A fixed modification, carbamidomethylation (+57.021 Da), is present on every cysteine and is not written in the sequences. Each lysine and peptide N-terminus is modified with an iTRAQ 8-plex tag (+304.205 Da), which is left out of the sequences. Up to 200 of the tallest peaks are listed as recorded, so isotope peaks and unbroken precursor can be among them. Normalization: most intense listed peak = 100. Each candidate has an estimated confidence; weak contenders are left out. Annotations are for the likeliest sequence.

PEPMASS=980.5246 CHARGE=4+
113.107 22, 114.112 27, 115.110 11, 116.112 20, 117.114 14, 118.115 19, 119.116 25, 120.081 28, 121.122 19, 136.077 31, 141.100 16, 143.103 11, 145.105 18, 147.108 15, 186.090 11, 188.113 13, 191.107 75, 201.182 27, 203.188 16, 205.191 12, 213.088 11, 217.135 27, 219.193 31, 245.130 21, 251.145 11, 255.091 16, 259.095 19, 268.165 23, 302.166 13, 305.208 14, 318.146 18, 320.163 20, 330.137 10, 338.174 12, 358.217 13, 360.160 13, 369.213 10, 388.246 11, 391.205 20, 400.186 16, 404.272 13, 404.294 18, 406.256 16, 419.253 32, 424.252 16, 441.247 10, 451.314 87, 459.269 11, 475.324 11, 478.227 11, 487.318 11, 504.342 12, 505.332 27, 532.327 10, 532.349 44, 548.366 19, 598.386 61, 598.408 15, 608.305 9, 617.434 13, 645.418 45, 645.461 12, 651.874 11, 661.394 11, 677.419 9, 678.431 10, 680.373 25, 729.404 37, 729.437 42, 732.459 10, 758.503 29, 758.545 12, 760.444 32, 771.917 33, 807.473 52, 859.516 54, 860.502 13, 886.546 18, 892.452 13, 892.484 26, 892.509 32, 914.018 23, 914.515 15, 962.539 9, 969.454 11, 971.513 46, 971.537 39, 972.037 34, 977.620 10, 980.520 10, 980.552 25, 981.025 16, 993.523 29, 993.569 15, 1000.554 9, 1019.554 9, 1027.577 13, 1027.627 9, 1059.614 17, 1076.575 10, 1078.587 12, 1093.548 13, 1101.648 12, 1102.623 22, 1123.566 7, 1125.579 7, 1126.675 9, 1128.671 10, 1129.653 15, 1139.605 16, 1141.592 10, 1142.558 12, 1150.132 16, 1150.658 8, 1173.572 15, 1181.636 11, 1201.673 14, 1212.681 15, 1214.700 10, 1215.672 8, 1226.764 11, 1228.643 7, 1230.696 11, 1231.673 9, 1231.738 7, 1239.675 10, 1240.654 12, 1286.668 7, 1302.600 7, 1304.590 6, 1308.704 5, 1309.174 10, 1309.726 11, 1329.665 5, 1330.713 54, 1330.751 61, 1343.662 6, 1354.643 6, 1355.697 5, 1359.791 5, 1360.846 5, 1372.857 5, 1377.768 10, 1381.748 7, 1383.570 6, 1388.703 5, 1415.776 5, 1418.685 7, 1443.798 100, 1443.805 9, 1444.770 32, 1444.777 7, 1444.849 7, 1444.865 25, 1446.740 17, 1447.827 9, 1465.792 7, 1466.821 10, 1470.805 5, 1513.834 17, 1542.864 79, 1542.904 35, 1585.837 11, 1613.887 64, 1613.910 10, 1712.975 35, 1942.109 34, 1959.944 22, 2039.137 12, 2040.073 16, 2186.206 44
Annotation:
451.314: y1
598.386: y2
729.437: y3
892.484: y4
993.523: y5
1418.685: y8
475.324: b2
1102.623: b7
1201.673: b8
1330.713: b9
1443.798: b10
1542.864: b11
1613.887: b12
807.473: b12²⁺
1712.975: b13
914.018: b14²⁺
971.537: b15²⁺
2039.137: b16
2186.206: b17
1150.132: b18²⁺
1308.704: b21²⁺
1076.575: y6-CH4SO
1123.566: y6-NH3
1959.944: y13-H2O
962.539: b15-H2O²⁺
136.077: imm(Y)
113.107: reporter ion
114.112: reporter ion
115.110: reporter ion
116.112: reporter ion
117.114: reporter ion
118.115: reporter ion
119.116: reporter ion
121.122: reporter ion
914.515: b14²⁺ 13C
972.037: b15²⁺ 13C
Proposed sequence: VALQRDDVELVAVNDPFITTDYM(+15.99)TYMFK
Confidence: 0.99
Other possibilities: none close
Modifications: oxidation on M23
Theoretical neutral mass: 3918.0045 Da
Intensity explained: 34%
Cleavages seen: 20 of 27
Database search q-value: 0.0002
Order not fixed by the main ion series: V1-A2, L3-D7, Y22-M23

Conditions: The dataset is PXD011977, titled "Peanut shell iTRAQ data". organism=Arachis hypogaea. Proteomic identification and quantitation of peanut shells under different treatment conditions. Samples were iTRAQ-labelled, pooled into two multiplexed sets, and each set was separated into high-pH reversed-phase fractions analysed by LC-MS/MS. Conditions of this sample: run type: fraction series; material: shell; extract: high-pH reversed-phase peptide fraction; itraq channels: mixed treatment conditions. Protease for the digest: trypsin. MS used: TripleTOF 5600.